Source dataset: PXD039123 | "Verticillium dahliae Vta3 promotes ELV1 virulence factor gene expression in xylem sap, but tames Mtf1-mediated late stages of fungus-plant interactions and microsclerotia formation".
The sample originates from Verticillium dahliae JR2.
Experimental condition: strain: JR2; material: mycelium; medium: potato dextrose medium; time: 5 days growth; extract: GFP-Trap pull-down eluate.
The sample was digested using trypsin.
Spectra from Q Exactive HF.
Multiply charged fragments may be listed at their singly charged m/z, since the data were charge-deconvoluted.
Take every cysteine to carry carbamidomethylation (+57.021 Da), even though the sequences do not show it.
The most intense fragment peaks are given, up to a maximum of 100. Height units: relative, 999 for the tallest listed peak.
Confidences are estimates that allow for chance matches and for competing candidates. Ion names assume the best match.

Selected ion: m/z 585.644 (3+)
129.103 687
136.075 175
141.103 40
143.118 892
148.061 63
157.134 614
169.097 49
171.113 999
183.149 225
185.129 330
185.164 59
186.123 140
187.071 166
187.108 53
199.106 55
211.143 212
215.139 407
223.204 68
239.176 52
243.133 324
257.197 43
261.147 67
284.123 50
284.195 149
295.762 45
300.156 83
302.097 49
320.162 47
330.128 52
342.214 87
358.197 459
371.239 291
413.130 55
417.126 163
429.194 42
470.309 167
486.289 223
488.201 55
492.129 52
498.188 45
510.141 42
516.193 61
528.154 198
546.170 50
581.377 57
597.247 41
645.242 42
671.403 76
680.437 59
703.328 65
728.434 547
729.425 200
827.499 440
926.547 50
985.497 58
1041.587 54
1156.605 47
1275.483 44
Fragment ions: 148.061 y1 | 261.147 y2 | 358.197 y3 | 486.289 y4 | 671.403 y6 | 728.434 y7 | 827.499 y8 | 1041.587 y10 | 1156.605 y11 | 171.113 b2 | 284.195 b3 | 243.133 y2-H2O | 143.118 a2 | 157.134 AL-CO internal | 183.149 PL-CO internal | 185.129 AL internal | 186.123 GK internal | 187.071 EG internal | 211.143 PL internal | 257.197 KK internal | 300.156 LEG internal | 302.097 GED internal | 330.128 DDV internal | 342.214 VGGK internal | 371.239 GGKK internal | 417.126 GEDD internal
Proposed sequence: VALEGEDDVVGGKKPLE - 99%
Monoisotopic mass: 1753.9098 Da
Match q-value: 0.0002